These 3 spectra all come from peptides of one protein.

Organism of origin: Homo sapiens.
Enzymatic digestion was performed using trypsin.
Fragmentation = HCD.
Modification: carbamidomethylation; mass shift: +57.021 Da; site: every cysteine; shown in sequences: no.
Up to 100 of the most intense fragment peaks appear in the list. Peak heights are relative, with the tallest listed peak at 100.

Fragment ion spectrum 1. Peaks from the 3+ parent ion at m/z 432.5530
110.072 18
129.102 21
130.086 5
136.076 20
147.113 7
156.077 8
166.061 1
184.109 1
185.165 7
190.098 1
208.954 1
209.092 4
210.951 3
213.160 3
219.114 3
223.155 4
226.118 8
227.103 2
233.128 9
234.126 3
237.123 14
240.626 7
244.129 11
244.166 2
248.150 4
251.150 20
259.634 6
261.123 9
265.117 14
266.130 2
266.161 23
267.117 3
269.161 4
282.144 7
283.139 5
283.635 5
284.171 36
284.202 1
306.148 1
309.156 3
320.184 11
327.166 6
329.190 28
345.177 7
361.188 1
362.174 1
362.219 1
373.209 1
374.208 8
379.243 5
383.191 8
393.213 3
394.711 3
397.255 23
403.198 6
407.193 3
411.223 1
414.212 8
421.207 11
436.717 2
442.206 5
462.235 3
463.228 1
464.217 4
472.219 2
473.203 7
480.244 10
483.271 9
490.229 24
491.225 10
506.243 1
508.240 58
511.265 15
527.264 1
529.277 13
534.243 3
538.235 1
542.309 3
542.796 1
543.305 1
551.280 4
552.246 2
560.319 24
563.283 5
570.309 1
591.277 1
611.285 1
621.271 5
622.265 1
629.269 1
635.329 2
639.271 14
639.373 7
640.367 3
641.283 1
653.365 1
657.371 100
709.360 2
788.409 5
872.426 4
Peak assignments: 147.113 is y1, 284.171 is y2, 397.255 is y3, 560.319 is y4, 657.371 is y5, 329.190 is y5^2+, 788.409 is y6, 394.711 is y6^2+, 244.129 is b2, 345.177 is b3, 508.240 is b4, 129.102 is y1-H2O, 130.086 is y1-NH3, 266.161 is y2-H2O, 379.243 is y3-H2O, 542.309 is y4-H2O, 226.118 is b2-H2O, 227.103 is b2-NH3, 327.166 is b3-H2O, 490.229 is b4-H2O, 621.271 is b5-H2O, 480.244 is a4, 223.155 is internal LH-CO, 233.128 is internal PY-CO, 237.123 is internal TY-CO, 251.150 is internal LH, 261.123 is internal PY, 265.117 is internal TY, 374.208 is internal PYL, 393.213 is internal KTY, 414.212 is internal YLH, 511.265 is internal PYLH, 110.072 is imm H, 136.076 is imm Y
Putative IDs:
1) DKTYMPYLHK (very high)

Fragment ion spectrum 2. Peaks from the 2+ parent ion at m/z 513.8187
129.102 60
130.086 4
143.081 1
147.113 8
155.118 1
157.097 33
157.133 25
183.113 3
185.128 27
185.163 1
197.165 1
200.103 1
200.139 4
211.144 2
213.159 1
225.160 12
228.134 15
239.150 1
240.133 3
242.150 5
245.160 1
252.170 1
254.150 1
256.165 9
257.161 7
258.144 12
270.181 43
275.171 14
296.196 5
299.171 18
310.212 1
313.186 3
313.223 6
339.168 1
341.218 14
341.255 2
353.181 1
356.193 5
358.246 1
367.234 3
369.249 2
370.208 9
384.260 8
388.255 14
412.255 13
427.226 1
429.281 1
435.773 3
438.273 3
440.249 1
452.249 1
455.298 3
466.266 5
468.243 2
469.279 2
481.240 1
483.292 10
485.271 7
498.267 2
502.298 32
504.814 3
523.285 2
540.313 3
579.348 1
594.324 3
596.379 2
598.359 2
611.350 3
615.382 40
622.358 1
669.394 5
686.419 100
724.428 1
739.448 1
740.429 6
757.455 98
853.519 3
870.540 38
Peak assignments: 147.113 is y1, 275.171 is y2, 388.255 is y3, 502.298 is y4, 615.382 is y5, 686.419 is y6, 757.455 is y7, 870.540 is y8, 435.773 is y8^2+, 157.097 is b2, 270.181 is b3, 341.218 is b4, 412.255 is b5, 130.086 is y1-NH3, 257.161 is y2-H2O, 258.144 is y2-NH3, 485.271 is y4-NH3, 598.359 is y5-NH3, 669.394 is y6-NH3, 740.429 is y7-NH3, 853.519 is y8-NH3, 252.170 is b3-H2O, 622.358 is b7-NH3, 129.102 is a2, 313.223 is a4, 384.260 is a5, 504.814 is parent-H2O^2+, 143.081 is internal AA, 157.133 is internal LA-CO, 185.128 is internal LA, 185.163 is internal VL-CO, 200.139 is internal IN-CO, 213.159 is internal VL, 228.134 is internal IN, 242.150 is internal LQ, 256.165 is internal LAA, 299.171 is internal AIN, 356.193 is internal NLQ, 369.249 is internal LAAI, 370.208 is internal AAIN, 469.279 is internal INLQ
Putative IDs:
1) GVLAAINLQK (very high)

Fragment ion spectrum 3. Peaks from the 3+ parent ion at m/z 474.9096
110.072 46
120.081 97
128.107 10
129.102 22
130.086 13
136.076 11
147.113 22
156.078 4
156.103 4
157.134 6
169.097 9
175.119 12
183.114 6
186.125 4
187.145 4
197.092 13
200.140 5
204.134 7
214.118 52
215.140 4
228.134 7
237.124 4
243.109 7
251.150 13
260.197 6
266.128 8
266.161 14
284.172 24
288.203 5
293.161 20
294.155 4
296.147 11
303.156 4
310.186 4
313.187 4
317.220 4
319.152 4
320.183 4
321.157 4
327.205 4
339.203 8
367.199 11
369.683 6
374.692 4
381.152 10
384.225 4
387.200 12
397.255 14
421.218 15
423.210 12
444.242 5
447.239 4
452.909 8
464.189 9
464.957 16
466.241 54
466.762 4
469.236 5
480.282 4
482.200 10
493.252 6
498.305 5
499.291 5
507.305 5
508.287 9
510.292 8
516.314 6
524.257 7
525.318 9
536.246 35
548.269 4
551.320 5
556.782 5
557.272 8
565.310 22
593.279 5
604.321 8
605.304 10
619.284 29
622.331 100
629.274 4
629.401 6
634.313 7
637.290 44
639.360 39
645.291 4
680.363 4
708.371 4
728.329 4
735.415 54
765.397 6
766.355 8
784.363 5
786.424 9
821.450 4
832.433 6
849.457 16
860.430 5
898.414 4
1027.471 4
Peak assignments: 147.113 is y1, 284.172 is y2, 397.255 is y3, 525.318 is y4, 639.360 is y5, 320.183 is y5^2+, 786.424 is y6, 444.242 is y7^2+, 634.313 is y10^2+, 423.210 is y10^3+, 156.103 is b1, 293.161 is b2, 421.218 is b3, 536.246 is b4, 637.290 is b5, 319.152 is b5^2+, 784.363 is b6, 898.414 is b7, 129.102 is y1-H2O, 130.086 is y1-NH3, 266.161 is y2-H2O, 507.305 is y4-H2O, 508.287 is y4-NH3, 622.331 is y5-NH3, 556.782 is y9-H2O^2+, 557.272 is y9-NH3^2+, 619.284 is b5-H2O, 766.355 is b6-H2O, 128.107 is a1, 469.236 is parent-NH3^3+, 243.109 is internal NQ, 251.150 is internal LH, 381.152 is internal HQD, 482.200 is internal HQDT, 493.252 is internal NQLH, 110.072 is imm H, 120.081 is imm F
Putative IDs:
1) [Acetyl]-LHQDTFNQLHK (very high)

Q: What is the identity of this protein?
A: Beta-galactosidase-1-like protein 3 (GLB1L3, Q8NCI6).

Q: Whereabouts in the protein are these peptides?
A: DKTYMPYLHK (234-243), GVLAAINLQK (270-279), LHQDTFNQLHK (280-290).

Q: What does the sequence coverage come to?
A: Covered residues: 31/653 (5%).